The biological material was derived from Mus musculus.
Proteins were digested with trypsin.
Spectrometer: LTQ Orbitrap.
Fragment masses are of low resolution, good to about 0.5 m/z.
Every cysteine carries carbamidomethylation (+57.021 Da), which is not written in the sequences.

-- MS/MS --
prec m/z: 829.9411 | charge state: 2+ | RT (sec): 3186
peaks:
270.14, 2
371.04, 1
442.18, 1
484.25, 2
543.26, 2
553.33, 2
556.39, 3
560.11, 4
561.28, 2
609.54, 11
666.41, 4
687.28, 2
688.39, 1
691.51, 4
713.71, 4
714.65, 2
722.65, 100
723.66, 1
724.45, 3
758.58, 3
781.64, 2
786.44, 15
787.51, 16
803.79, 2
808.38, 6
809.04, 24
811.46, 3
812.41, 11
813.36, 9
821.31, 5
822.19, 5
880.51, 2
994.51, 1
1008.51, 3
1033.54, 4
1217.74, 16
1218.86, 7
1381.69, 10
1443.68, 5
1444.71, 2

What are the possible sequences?
SQPEPSPVLSQLSQR[+6.0201] (firm)

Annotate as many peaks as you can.
y13 2+ = 722.65, y11 = 1217.74, y14 2+ = 786.44, y11 2+ = 609.54, y11 isotope = 1218.86, b8 = 822.19, y13 = 1443.68, y9 = 1033.54, y6 = 724.45, y13 isotope = 1444.71, b4 = 442.18

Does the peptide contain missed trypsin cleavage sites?
None were missed.